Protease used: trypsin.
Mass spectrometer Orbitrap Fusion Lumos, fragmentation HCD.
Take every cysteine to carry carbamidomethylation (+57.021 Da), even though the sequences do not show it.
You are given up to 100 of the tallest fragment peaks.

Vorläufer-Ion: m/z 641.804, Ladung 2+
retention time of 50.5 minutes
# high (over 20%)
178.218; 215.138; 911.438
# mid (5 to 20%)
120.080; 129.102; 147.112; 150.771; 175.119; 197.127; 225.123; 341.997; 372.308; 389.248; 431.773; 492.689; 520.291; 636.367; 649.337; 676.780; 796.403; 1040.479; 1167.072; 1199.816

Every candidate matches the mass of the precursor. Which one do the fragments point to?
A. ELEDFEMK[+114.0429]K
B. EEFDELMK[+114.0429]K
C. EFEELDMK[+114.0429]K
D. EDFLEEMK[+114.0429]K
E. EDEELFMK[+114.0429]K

Pick A, ELEDFEMK[+114.0429]K.

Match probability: 0.99
What each peak is: a2 215.138; y6 911.438; y7 1040.479; y2 389.248; y5 796.403; y3 520.291; y4 649.337; y1-H2O 129.102; Imm-F 120.080; b2-H2O 225.123; y1 147.112